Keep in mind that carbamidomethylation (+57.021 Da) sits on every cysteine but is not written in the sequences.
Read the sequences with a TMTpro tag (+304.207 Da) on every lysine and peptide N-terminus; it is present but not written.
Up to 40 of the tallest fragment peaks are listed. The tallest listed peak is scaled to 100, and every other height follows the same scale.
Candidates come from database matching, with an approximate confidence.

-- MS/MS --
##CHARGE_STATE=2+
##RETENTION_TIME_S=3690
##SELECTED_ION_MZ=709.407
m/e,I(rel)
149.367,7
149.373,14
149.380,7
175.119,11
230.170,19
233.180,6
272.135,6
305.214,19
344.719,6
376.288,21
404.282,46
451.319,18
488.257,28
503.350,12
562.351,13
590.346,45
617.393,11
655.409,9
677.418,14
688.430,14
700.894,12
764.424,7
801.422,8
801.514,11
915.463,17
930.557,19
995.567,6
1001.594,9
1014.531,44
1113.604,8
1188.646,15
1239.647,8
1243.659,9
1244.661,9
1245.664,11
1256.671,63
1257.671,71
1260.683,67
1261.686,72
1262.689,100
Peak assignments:
  175.12 y1 +R
  488.26 y4 +AQN
  801.42 y7 +ALE
  915.46 y8 +N
  1014.53 y9 +V
  404.28 b1 +V
  503.35 b2 +V
  617.39 b3 +N
  688.43 b4 +A
  801.51 b5 +L
  930.56 b6 +E
  1001.59 b7 +A
  272.14 y2-NH3
  376.29 a1
  700.89 precursor-NH3++
  305.21 cleaved tag
Candidate sequences:
* VVNALEAQNR - 99%
Modified residues: only the fixed ones | Elemental formula: C54[13C]7H105N17[15N]2O19 | Explained intensity: 32% | Bond coverage: 8 of 9 | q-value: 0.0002 | Source protein: Mitofusin-1 (MFN1, Q8IWA4) | Position in protein: 270-279 | Neutral mass: 1416.799 Da | Order taken from the database: Q8-N9

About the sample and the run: Species of origin: Homo sapiens. Digestion of the proteins employed trypsin. The peptide ions were fragmented by HCD; the mass spectrometer was Orbitrap Fusion Lumos.